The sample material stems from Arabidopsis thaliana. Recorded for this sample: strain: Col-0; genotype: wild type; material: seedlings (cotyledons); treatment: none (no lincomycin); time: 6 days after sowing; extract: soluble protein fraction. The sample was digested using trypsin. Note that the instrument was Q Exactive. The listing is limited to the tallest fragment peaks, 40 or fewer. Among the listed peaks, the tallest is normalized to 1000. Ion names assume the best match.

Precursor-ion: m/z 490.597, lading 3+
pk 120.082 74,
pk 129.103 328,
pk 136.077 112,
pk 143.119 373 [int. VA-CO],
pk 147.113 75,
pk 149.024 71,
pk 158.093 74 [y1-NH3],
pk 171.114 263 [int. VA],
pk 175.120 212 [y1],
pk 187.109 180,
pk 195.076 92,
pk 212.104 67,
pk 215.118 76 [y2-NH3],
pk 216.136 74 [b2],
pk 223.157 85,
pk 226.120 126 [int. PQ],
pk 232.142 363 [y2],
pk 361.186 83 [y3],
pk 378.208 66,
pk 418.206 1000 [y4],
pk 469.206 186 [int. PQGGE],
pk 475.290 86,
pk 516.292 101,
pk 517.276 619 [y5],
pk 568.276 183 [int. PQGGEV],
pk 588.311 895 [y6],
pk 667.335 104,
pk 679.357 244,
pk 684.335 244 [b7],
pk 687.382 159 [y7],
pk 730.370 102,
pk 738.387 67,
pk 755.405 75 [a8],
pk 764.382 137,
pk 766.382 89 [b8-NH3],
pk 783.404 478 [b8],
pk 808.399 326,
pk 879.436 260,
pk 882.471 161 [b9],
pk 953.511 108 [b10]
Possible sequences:
1. SKPQGGEVVAVGEGR - very strong
PTMs: none | Formula: C61H104N20O22 | Theoretical neutral mass: 1468.7634 Da | Matched intensity: 69% | Cleavages seen: 9 of 14 | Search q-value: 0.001 | Source protein: 20 kDa chaperonin, chloroplastic (CPN20, O65282) | Location: 92-106 | Organism: Arabidopsis thaliana | Precursor neutral mass: 1468.769 Da | Cleavage: one end was not made by the enzyme | Order not fixed by the main ion series: S1-K2, P3-E7